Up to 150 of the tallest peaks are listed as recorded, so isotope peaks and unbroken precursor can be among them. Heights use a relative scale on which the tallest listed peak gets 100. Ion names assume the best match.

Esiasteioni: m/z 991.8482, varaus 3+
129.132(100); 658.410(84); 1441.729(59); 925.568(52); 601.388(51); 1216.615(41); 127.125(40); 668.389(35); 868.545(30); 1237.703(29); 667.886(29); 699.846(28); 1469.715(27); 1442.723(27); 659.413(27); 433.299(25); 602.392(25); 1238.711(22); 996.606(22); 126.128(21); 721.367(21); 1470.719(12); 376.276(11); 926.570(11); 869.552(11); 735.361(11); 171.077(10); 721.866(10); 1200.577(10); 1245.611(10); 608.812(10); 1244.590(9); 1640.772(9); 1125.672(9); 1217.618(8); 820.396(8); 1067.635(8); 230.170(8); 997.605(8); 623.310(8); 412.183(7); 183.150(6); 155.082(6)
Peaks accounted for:
m/z 376.276: y(1)
m/z 433.299: y(2)
m/z 601.388: y(4)
m/z 658.410: y(5)
m/z 868.545: y(7)
m/z 925.568: y(8)
m/z 996.606: y(9)
m/z 1067.635: y(10)
m/z 1237.703: y(12)
m/z 667.886: y(13)++
m/z 1244.590: b(11)
m/z 699.846: b(13)++
m/z 1469.715: b(14)
m/z 735.361: b(14)++
m/z 820.396: b(16)++
m/z 1216.615: a(11)
m/z 1441.729: a(14)
m/z 155.082: internal-GP
m/z 171.077: internal-P[Oxidation]G
m/z 230.170: intact tag
m/z 126.128: tag reporter
m/z 127.125: tag reporter
m/z 129.132: tag reporter
m/z 602.392: y(4) 13C
m/z 659.413: y(5) 13C
m/z 668.389: y(13)++ 13C
m/z 869.552: y(7) 13C
m/z 926.570: y(8) 13C
m/z 997.605: y(9) 13C
m/z 1217.618: a(11) 13C
m/z 1238.711: y(12) 13C
m/z 1442.723: a(14) 13C
m/z 1470.719: b(14) 13C
Best candidate: [TMT6plex]-GDRGETGPSGTPGAP[Oxidation]GPP[Oxidation]GAAGPIGPAGK[TMT6plex] (confidence 40%)

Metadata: Sample organism: Danio rerio. Recorded for this sample: material: testis; time: 21 days exposure. For digestion, trypsin was used. Acquired on Q Exactive.